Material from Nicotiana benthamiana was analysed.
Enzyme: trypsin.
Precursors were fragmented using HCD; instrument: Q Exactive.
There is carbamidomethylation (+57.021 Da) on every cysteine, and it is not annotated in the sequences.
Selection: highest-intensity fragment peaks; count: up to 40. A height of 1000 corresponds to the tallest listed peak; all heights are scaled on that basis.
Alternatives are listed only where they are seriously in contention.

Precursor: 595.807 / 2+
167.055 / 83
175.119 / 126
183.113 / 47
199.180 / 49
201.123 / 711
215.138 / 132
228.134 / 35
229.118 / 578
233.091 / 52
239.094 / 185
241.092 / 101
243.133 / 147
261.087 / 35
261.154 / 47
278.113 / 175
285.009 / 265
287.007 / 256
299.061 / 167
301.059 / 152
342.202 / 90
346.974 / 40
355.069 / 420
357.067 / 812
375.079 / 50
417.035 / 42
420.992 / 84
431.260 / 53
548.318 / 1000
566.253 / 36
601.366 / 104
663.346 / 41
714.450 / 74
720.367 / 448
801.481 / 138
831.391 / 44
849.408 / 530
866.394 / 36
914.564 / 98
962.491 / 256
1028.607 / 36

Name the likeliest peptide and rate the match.
DLLEGDPYLR
Confidence in the match: 0.99

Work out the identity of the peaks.
y1 +R at 175.119, y4 +PYL at 548.318, y5 +D at 663.346, y6 +G at 720.367, y7 +E at 849.408, y8 +L at 962.491, b2 +DL at 229.118, b3 +L at 342.202, y7-H2O at 831.391, a2 at 201.123, LE-CO internal at 215.138, LE internal at 243.133
Probable second peptide in the scan: YNLSLGLGLNK [z=2] - y2 at 261.154, b2 at 278.113, y4 at 431.260, y6 at 601.366, y7 at 714.450, y8 at 801.481, y9 at 914.564, y10 at 1028.607